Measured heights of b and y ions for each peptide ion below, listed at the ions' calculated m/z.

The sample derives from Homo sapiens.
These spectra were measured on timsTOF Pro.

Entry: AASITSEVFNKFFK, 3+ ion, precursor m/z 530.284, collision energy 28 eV
415.73 100 y6++
441.25 61 y3+
569.34 31 y4+
573.30 54 y9++
623.83 49 y10++
680.37 83 y11++
683.39 44 y5+
721.87 65 b13++
759.40 60 y13++
830.46 32 y6+
929.52 47 y7+
1145.60 52 y9+
1246.65 32 y10+

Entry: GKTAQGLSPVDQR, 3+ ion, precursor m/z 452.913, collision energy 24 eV
272.15 24 b6++
303.18 42 y2+
307.67 65 y5++
351.18 56 y6++
418.20 35 y3+
436.24 56 y8++
486.27 41 b5+
517.27 44 y4+
543.29 26 b6+
614.33 100 y5+
656.37 43 b7+
701.36 25 y6+
743.40 26 b8+
871.46 14 y8+

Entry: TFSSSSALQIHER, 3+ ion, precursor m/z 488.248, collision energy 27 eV
249.12 77 b2+
433.75 70 y7++
441.22 70 y3+
477.26 82 y8++
554.30 97 y4+
564.29 70 y10++
607.81 74 y11++
682.36 100 y5+
795.45 52 y6+
866.48 26 y7+
1040.55 46 y9+